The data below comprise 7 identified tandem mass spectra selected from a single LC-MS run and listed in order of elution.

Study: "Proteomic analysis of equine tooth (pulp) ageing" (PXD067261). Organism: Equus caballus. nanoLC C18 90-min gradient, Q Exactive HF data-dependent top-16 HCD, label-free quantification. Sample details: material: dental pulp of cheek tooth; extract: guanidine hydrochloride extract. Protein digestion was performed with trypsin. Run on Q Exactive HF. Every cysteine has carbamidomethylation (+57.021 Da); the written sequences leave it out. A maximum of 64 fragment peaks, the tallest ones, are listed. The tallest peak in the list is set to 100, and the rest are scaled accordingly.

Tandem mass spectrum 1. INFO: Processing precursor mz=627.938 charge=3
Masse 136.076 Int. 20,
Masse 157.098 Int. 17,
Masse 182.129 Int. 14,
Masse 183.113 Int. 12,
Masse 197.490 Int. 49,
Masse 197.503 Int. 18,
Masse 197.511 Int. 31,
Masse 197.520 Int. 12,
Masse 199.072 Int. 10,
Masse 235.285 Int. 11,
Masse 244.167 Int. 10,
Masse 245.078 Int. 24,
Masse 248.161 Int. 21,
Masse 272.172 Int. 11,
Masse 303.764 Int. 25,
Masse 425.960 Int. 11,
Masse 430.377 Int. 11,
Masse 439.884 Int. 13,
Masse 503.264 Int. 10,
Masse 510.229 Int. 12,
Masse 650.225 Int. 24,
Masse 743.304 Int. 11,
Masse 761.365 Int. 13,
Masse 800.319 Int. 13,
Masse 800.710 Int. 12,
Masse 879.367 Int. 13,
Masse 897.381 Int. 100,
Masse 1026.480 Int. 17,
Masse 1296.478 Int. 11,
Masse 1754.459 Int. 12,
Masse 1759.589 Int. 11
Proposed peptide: EDLNSQNPSPGGCYDTK (90%)
Elemental formula: C76H116N22O32S
Theoretical neutral mass: 1880.7847 Da
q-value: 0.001
Order taken from the database: E1-D2, L3-S9, G12-D15, T16-K17
Annotation: 136.08 imm. Y, 245.08 b2, 248.16 y2, 650.23 int. PGGCYD, 743.30 y6, 800.32 y7, 879.37 y8-H2O, 897.38 y8

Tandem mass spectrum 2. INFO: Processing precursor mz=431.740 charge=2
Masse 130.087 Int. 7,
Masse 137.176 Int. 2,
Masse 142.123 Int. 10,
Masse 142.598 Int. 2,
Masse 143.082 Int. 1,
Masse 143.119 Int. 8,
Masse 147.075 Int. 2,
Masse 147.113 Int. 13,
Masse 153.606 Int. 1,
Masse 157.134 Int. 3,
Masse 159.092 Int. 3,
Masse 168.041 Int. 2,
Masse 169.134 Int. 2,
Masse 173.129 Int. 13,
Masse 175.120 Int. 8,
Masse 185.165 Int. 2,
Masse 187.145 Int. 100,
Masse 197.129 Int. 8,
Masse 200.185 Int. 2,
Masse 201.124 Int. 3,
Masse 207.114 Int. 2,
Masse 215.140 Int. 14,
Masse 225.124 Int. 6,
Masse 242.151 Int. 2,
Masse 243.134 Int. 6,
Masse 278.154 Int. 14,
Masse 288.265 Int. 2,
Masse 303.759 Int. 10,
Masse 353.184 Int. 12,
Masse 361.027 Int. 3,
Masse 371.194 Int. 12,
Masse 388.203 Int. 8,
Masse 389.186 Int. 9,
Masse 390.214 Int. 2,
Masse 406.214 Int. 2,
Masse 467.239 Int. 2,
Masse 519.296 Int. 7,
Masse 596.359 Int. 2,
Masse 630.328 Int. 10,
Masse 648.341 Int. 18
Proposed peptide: TIELQMK (95%)
Elemental formula: C37H67N9O12S
Theoretical neutral mass: 861.4630 Da
Order taken from the database: T1-I2
Annotation: 130.09 y1-NH3, 147.11 y1, 187.15 a2, 197.13 b2-H2O, 215.14 b2, 225.12 int. IE-H2O, 242.15 int. LQ, 243.13 int. IE, 278.15 y2, 353.18 int. ELQ-H2O, 371.19 int. ELQ, 388.20 y3-H2O, 389.19 y3-NH3, 406.21 y3, 519.30 y4, 630.33 y5-H2O, 648.34 y5

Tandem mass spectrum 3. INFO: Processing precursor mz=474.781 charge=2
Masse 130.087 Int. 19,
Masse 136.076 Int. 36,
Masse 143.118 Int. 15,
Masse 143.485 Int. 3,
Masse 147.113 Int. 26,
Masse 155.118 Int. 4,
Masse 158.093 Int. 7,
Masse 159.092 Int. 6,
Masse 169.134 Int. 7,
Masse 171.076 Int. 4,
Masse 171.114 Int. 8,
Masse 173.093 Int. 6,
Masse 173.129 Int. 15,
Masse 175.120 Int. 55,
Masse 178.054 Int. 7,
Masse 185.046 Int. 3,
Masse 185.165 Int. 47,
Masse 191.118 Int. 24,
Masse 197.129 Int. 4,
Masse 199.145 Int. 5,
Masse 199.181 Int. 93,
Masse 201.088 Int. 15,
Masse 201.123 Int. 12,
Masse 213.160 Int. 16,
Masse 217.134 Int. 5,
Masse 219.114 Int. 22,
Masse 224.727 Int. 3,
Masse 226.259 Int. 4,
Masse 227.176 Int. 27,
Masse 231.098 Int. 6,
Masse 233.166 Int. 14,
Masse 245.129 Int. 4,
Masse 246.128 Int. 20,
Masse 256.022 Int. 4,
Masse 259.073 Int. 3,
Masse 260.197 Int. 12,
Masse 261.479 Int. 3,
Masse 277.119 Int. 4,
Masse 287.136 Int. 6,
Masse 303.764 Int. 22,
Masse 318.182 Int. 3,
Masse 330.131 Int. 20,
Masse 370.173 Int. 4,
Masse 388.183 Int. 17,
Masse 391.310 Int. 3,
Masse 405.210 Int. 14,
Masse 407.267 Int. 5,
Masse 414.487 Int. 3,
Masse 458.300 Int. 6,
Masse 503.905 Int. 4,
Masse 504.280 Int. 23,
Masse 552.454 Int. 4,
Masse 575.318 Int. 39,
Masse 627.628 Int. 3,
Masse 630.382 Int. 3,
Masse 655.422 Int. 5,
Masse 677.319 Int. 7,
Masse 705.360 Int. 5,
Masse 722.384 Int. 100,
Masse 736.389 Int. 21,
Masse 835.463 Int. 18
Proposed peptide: LIFAVTER (99%)
Elemental formula: C44H73N11O12
Theoretical neutral mass: 947.5440 Da
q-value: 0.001
Order taken from the database: T6-E7
Annotation: 143.12 int. AV-CO, 158.09 y1-NH3, 171.11 int. AV, 173.13 int. VT-CO, 175.12 y1, 191.12 int. FA-CO, 199.18 a2, 201.12 int. VT, 219.11 int. FA, 227.18 b2, 231.10 int. TE, 287.14 y2-NH3, 318.18 int. FAV, 388.18 y3-NH3, 405.21 y3, 504.28 y4, 575.32 y5, 705.36 y6-NH3, 722.38 y6, 835.46 y7

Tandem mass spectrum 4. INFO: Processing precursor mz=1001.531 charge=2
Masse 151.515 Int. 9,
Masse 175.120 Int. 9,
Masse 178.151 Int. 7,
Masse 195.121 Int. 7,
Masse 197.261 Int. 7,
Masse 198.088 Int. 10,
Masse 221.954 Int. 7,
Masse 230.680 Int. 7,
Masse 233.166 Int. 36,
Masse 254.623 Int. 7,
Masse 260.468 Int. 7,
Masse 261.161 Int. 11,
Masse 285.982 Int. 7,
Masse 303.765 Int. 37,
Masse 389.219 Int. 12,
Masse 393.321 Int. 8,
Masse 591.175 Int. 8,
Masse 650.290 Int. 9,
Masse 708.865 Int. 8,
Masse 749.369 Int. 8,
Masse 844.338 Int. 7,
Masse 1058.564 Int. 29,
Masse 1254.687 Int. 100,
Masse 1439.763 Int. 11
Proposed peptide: FIQSSGQPVPLVVESCVR (90%)
Elemental formula: C88H144N24O27S
Theoretical neutral mass: 2001.0353 Da
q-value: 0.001
Order taken from the database: F1-I2, G6-Q7, P8-V9, P10-V12, E14-V17
Annotation: 175.12 y1, 233.17 a2, 261.16 b2, 389.22 b3, 650.29 y5, 749.37 y6, 1058.56 y9, 1254.69 y11, 1439.76 y13

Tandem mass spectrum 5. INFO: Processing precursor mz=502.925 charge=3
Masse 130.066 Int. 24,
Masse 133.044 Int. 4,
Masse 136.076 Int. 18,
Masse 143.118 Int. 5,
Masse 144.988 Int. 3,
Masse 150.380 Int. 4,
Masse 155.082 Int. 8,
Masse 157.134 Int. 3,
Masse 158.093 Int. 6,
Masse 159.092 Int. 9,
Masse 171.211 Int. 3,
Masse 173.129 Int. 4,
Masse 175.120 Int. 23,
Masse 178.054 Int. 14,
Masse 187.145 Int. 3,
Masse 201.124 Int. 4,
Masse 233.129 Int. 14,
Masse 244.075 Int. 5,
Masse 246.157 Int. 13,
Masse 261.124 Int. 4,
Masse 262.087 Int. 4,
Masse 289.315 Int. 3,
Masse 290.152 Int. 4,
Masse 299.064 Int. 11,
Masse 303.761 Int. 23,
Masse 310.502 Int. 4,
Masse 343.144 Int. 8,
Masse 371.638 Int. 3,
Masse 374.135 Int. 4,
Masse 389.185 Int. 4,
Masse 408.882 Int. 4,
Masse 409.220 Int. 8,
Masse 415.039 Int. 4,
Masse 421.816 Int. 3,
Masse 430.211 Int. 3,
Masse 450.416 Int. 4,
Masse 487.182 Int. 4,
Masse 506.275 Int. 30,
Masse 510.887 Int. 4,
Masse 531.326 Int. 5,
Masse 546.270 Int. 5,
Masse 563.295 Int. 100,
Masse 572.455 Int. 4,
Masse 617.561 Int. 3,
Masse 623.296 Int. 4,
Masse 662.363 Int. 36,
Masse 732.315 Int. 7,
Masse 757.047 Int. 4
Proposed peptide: CTVAGWGLVGPYAR (99%)
Elemental formula: C68H103N19O18S
Theoretical neutral mass: 1505.7449 Da
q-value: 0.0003
Order taken from the database: C1-T2, V3-G7
Annotation: 133.04 a1, 136.08 imm. Y, 155.08 int. GP, 158.09 y1-NH3, 159.09 imm. W, 173.13 int. TV-CO, 175.12 y1, 201.12 int. TV, 233.13 int. PY-CO, 244.08 b2-H2O, 246.16 y2, 261.12 int. PY, 262.09 b2, 343.14 b3-H2O, 389.19 int. GPYA, 409.22 y3, 506.28 y4, 546.27 y5-NH3, 563.30 y5, 662.36 y6, 732.32 b7

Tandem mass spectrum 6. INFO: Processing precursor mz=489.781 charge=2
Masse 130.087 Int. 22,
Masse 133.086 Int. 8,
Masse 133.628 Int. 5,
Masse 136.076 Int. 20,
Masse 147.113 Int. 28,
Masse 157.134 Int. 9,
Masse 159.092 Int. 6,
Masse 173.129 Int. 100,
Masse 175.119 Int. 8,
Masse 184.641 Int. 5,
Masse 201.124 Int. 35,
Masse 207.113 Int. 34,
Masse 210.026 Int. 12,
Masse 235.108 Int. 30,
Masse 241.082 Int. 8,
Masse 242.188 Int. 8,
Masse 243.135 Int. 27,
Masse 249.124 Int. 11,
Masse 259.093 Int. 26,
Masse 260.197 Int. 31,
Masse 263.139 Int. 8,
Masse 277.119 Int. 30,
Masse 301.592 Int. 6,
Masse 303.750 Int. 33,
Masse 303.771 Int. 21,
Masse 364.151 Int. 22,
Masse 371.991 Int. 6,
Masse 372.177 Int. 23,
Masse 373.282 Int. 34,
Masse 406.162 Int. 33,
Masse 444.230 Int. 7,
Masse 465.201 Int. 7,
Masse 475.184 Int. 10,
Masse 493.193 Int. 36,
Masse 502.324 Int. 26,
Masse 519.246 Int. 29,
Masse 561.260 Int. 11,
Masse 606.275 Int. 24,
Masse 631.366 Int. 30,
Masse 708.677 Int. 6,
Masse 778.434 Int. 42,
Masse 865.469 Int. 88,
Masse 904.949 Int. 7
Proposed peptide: ISFEELLK (98%)
Elemental formula: C46H75N9O14
Theoretical neutral mass: 977.5433 Da
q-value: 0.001
Order taken from the database: none
Annotation: 130.09 y1-NH3, 147.11 y1, 173.13 a2, 201.12 b2, 207.11 int. SF-CO, 235.11 int. SF, 241.08 int. EE-H2O, 242.19 y2-H2O, 243.14 int. EL, 249.12 int. FE-CO, 259.09 int. EE, 260.20 y2, 277.12 int. FE, 364.15 int. SFE, 372.18 int. EEL, 373.28 y3, 406.16 int. FEE, 493.19 int. SFEE, 502.32 y4, 519.25 int. FEEL, 606.28 b5, 631.37 y5, 778.43 y6, 865.47 y7

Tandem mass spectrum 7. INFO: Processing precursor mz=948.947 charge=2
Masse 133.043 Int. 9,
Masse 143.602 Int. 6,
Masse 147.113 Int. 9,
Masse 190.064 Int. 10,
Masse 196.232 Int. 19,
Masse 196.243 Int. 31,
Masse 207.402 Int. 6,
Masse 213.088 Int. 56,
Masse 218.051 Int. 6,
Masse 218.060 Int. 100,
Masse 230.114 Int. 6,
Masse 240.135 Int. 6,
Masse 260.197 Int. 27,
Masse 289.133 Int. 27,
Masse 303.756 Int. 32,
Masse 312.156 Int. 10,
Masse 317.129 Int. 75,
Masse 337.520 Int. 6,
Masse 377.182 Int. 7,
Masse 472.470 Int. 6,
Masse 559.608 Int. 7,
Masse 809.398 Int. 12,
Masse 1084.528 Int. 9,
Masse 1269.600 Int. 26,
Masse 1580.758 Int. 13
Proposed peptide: CGVPDVGQFQTFEGDLK (90%)
Elemental formula: C83H125N21O28S
Theoretical neutral mass: 1895.8724 Da
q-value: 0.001
Order taken from the database: C1-G2, P4-V6, G7-Q8, F9-Q10, T11-D15
Annotation: 133.04 a1, 147.11 y1, 190.06 a2, 213.09 int. PD, 218.06 b2, 230.11 int. QT, 260.20 y2, 289.13 a3, 312.16 int. VPD, 317.13 b3, 377.18 int. FQT, 809.40 y7, 1084.53 y9, 1269.60 y11, 1580.76 y14